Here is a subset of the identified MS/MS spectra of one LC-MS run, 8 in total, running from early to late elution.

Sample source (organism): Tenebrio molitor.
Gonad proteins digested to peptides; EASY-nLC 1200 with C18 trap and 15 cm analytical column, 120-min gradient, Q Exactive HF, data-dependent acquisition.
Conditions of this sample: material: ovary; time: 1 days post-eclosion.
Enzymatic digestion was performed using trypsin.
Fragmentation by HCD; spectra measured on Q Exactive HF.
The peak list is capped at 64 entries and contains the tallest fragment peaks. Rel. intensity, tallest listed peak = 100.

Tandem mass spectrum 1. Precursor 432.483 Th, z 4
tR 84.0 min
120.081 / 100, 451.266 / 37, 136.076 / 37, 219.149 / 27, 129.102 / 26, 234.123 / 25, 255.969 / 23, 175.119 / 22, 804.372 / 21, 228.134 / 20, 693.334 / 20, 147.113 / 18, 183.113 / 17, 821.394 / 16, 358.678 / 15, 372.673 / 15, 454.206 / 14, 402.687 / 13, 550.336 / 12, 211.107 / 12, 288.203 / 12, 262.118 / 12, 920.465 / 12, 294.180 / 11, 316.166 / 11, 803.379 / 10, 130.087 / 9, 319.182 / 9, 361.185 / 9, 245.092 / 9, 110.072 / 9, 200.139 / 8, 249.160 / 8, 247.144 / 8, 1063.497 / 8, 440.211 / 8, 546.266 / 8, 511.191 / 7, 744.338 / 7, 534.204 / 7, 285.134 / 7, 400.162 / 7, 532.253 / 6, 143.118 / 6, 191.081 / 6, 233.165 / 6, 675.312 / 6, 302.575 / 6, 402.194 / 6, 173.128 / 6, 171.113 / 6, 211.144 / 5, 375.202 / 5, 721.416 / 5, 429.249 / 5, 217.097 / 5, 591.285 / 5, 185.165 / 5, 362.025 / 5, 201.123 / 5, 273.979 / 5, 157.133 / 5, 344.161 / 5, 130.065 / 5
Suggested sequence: DSHGHPLYVGLVYIR selected as M+1
Confidence: 0.99
Chemical formula: C80H120N22O21; Explained intensity: 23%
Assigned peaks: 175.119 y(1), 288.203 y(2), 451.266 y(3), 550.336 y(4), 534.204 b(5), 744.338 b(7), 372.673 b(7)++, 454.206 b(8)++, 1063.497 b(10), 532.253 b(10)++, 110.072 imm H, 136.076 imm Y

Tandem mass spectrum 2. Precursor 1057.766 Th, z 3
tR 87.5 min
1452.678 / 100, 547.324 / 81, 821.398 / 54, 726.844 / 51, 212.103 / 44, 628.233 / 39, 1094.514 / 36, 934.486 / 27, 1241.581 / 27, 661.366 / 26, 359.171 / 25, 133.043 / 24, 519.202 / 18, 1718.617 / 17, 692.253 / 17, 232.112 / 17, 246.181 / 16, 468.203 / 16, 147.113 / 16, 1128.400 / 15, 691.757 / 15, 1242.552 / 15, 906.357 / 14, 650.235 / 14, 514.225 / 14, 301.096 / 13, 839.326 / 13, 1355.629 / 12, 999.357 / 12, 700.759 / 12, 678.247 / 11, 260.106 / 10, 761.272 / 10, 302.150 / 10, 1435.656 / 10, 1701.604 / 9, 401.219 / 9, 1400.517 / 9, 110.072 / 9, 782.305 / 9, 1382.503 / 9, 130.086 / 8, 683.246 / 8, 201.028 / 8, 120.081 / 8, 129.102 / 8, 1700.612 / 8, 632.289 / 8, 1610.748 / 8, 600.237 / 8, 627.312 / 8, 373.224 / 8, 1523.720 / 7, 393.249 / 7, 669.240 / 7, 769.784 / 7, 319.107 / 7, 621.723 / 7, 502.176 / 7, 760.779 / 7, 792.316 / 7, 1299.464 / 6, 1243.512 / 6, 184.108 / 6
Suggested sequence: C[+57.0215]VAHC[+57.0215]PGGC[+57.0215]ENGTC[+57.0215]SAPNFC[+57.0215]IC[+57.0215]NPGFVK selected as M+1
Confidence: 0.99
Chemical formula: C129H196N40O42S6; Explained intensity: 88%
Assigned peaks: 147.113 y(1), 246.181 y(2), 393.249 y(3), 547.324 y(5), 661.366 y(6), 821.398 y(7), 934.486 y(8), 1094.514 y(9), 1241.581 y(10), 1355.629 y(11), 1452.678 y(12), 726.844 y(12)++, 1523.720 y(13), 1610.748 y(14), 260.106 b(2), 468.203 b(4), 628.233 b(5), 782.305 b(7), 839.326 b(8), 999.357 b(9), 1128.400 b(10), 621.723 b(11)++, 1299.464 b(12), 650.235 b(12)++, 1400.517 b(13), 700.759 b(13)++, 1718.617 b(16), 129.102 y(1)-H2O, 130.086 y(1)-NH3, 1435.656 y(12)-NH3, 1382.503 b(13)-H2O, 691.757 b(13)-H2O++, 692.253 b(13)-NH3++, 1700.612 b(16)-H2O, 1701.604 b(16)-NH3, 133.043 a(1), 232.112 a(2), 600.237 a(5), 184.108 internal PN-CO, 212.103 internal PN, 301.096 internal GTC[+57.0215]-H2O, 302.150 internal PGF, 319.107 internal GTC[+57.0215], 359.171 internal PNF, 401.219 internal PGFV, 519.202 internal PNFC[+57.0215], 632.289 internal PNFC[+57.0215]I, 792.316 internal PNFC[+57.0215]IC[+57.0215], 110.072 imm H, 120.081 imm F

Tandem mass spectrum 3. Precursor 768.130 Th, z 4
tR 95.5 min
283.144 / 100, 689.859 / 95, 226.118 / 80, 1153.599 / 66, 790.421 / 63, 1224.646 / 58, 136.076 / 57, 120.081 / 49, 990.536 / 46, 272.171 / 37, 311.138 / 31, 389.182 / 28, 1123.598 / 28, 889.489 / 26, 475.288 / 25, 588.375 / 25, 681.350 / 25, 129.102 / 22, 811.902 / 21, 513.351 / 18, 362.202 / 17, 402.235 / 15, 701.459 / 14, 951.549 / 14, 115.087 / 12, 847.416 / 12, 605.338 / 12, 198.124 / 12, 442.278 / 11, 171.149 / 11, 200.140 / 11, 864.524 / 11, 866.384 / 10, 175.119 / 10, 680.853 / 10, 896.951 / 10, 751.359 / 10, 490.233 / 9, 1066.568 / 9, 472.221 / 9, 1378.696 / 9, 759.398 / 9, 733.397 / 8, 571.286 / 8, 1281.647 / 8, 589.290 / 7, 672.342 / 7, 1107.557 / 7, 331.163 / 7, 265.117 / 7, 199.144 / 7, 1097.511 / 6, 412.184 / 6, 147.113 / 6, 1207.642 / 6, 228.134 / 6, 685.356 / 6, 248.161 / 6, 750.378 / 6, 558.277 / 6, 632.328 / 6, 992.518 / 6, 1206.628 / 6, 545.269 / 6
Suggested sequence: VVETEPSPYC[+57.0215]IVAPDTVIHC[+57.0215]DGDPIKR selected as M+2
Confidence: 0.90
Chemical formula: C133H211N35O44S2; Explained intensity: 14%
Assigned peaks: 175.119 y(1), 513.351 y(4), 1097.511 y(9), 811.902 y(14)++, 847.416 y(15)++, 896.951 y(16)++, 199.144 b(2), 558.277 b(5), 200.140 y(3)-NH3++, 472.221 y(8)-NH3++, 171.149 a(2), 136.076 imm Y

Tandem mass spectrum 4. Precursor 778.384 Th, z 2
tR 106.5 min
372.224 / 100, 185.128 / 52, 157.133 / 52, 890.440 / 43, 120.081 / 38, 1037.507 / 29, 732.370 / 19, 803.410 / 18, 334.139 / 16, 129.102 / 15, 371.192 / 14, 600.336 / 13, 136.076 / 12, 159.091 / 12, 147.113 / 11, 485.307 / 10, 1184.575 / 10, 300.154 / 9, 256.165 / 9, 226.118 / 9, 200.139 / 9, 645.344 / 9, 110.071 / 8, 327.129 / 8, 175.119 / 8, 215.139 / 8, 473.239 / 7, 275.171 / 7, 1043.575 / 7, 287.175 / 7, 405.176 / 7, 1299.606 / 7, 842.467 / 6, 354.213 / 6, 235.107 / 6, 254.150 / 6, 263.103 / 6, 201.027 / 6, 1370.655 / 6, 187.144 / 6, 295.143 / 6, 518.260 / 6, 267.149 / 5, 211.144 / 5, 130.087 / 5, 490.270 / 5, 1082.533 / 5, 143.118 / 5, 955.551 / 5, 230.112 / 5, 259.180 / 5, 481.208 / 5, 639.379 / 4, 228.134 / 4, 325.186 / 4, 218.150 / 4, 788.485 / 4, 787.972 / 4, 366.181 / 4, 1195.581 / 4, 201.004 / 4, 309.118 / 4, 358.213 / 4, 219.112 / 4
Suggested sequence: ALADFFSASC[+57.0215]LPGAK selected as M+1
Confidence: 0.99
Chemical formula: C70H107N17O21S; Explained intensity: 73%
Assigned peaks: 147.113 y(1), 218.150 y(2), 275.171 y(3), 372.224 y(4), 485.307 y(5), 645.344 y(6), 732.370 y(7), 803.410 y(8), 890.440 y(9), 1037.507 y(10), 1184.575 y(11), 1299.606 y(12), 185.128 b(2), 256.165 b(3), 371.192 b(4), 518.260 b(5), 129.102 y(1)-H2O, 130.087 y(1)-NH3, 200.139 y(2)-H2O, 354.213 y(4)-H2O, 157.133 a(2), 211.144 internal LP, 226.118 internal PGA, 235.107 internal FS, 263.103 internal DF, 267.149 internal FF-CO, 295.143 internal FF, 300.154 internal LAD, 334.139 internal ADF, 481.208 internal ADFF, 120.081 imm F

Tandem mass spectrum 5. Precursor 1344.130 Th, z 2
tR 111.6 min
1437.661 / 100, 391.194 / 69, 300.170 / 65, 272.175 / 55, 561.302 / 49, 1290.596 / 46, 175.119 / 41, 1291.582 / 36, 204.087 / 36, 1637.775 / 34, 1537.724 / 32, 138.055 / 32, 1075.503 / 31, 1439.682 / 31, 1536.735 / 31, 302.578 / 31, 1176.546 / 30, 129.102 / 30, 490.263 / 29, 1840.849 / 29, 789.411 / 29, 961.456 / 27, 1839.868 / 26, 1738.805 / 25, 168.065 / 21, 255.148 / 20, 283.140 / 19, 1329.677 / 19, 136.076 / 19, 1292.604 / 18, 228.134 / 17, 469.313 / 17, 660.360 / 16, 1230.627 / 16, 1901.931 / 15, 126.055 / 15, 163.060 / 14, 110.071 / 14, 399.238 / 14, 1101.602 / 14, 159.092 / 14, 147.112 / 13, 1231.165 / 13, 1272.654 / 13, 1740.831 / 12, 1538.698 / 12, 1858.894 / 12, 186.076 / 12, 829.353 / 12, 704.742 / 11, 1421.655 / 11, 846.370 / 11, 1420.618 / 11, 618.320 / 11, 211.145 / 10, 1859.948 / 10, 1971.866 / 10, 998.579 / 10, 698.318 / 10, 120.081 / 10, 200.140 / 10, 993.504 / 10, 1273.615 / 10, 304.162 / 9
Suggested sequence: WLVSDNMTTTVFNTNGDEVAVSER selected as M+2
Confidence: 0.99
Chemical formula: C114H177N31O42S; Explained intensity: 54%
Assigned peaks: 175.119 y(1), 304.162 y(2), 391.194 y(3), 490.263 y(4), 561.302 y(5), 660.360 y(6), 789.411 y(7), 961.456 y(9), 1075.503 y(10), 1176.546 y(11), 1290.596 y(12), 1437.661 y(13), 1536.735 y(14), 1637.775 y(15), 1738.805 y(16), 1839.868 y(17), 300.170 b(2), 399.238 b(3), 846.370 b(7), 1420.618 y(13)-NH3, 698.318 b(6)-NH3, 829.353 b(7)-NH3, 272.175 a(2), 120.081 imm F, 159.092 imm W

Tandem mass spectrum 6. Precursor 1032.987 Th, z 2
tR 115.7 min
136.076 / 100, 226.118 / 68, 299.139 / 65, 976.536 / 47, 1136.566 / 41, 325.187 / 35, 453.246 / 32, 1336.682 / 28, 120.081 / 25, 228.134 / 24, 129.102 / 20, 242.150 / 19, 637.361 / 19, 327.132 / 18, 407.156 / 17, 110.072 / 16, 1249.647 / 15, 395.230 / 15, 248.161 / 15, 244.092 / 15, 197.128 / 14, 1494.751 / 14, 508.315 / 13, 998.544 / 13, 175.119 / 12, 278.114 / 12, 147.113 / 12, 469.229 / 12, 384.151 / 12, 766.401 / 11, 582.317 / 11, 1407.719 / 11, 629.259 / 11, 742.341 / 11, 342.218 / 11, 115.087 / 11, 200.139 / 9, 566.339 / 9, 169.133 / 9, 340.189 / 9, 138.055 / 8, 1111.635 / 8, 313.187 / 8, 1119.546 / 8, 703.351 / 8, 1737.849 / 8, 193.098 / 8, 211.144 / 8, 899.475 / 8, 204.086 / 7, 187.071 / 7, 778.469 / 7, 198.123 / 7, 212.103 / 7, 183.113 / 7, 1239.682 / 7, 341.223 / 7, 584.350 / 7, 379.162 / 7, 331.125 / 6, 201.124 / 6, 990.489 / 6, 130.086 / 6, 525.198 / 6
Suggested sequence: YYGGESASIC[+57.0215]PLEELFTK selected as M+1
Confidence: 0.99
Chemical formula: C93H138N20O31S; Explained intensity: 59%
Assigned peaks: 147.113 y(1), 248.161 y(2), 395.230 y(3), 508.315 y(4), 637.361 y(5), 766.401 y(6), 976.536 y(8), 1136.566 y(9), 1249.647 y(10), 1336.682 y(11), 1407.719 y(12), 1494.751 y(13), 1737.849 y(16), 327.132 b(2), 384.151 b(3), 129.102 y(1)-H2O, 130.086 y(1)-NH3, 1119.546 y(9)-NH3, 299.139 a(2), 183.113 internal SI-H2O, 187.071 internal GE, 201.124 internal SI, 211.144 internal PL, 244.092 internal GGE, 278.114 internal YGG, 331.125 internal GGES, 340.189 internal PLE, 407.156 internal YGGE, 469.229 internal PLEE, 582.317 internal PLEEL, 120.081 imm F, 136.076 imm Y

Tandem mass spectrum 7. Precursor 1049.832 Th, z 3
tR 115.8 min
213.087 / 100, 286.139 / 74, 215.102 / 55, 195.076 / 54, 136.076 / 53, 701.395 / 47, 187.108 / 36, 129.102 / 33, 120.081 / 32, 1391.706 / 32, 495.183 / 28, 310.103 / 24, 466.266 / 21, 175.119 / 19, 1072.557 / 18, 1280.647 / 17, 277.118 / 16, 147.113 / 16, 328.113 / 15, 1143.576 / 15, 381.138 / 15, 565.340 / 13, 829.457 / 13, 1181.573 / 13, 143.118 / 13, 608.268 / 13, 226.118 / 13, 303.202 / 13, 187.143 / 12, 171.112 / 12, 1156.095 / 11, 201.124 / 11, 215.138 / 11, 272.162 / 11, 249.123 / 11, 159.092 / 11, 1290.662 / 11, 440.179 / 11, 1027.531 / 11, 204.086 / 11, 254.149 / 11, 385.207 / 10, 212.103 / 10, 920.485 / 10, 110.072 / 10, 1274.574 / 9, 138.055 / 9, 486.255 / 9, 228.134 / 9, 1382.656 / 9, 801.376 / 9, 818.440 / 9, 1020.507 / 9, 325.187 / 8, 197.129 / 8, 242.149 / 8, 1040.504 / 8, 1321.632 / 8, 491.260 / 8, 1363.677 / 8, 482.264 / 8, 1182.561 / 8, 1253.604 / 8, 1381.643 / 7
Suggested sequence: DVAVTLTYDNFDLDDKSDVEYYVYGVK selected as M+1
Confidence: 0.90
Chemical formula: C143H208N30O50; Explained intensity: 35%
Assigned peaks: 147.113 y(1), 303.202 y(3), 466.266 y(4), 1020.507 y(8), 1321.632 y(11), 1274.574 y(21)++, 1381.643 y(23)++, 215.102 b(2), 286.139 b(3), 385.207 b(4), 486.255 b(5), 129.102 y(1)-H2O, 187.108 a(2), 254.149 internal AVT-H2O, 272.162 internal AVT, 120.081 imm F, 136.076 imm Y

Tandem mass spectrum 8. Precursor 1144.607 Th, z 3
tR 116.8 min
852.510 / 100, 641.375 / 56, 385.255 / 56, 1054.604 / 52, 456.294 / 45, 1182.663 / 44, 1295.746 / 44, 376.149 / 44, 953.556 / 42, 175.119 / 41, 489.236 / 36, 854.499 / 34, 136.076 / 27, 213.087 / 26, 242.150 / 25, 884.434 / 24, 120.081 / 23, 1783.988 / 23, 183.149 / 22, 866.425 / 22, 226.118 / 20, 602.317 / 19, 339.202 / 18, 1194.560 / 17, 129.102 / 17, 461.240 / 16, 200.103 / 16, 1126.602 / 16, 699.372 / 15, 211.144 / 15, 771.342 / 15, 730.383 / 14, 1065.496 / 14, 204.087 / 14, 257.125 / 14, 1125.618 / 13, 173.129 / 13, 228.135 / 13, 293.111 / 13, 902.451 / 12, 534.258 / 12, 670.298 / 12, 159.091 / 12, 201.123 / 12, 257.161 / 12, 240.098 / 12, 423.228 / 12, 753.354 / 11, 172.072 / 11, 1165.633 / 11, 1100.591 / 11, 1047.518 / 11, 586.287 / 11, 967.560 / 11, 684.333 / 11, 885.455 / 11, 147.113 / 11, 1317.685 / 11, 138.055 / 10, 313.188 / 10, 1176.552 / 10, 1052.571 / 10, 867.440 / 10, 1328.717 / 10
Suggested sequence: TVTGEAETLYEIQPLPDYILQTTPWLAPLR selected as M+3
Confidence: 0.90
Chemical formula: C159H246N36O48; Explained intensity: 65%
Assigned peaks: 175.119 y(1), 385.255 y(3), 456.294 y(4), 852.510 y(7), 953.556 y(8), 1054.604 y(9), 1182.663 y(10), 1295.746 y(11), 1783.988 y(15), 201.123 b(2), 902.451 b(9), 1194.560 b(11), 1165.633 y(10)-NH3, 670.298 b(7)-H2O, 884.434 b(9)-H2O, 1176.552 b(11)-H2O, 173.129 a(2), 183.149 internal PL-CO, 211.144 internal PL, 213.087 internal PD, 226.118 internal QP, 242.150 internal IQ, 293.111 internal YE, 339.202 internal IQP, 376.149 internal PDY, 489.236 internal LPDY, 534.258 internal YEIQ, 586.287 internal PLPDY, 602.317 internal PDYIL, 699.372 internal PLPDYI, 136.076 imm Y, 159.091 imm W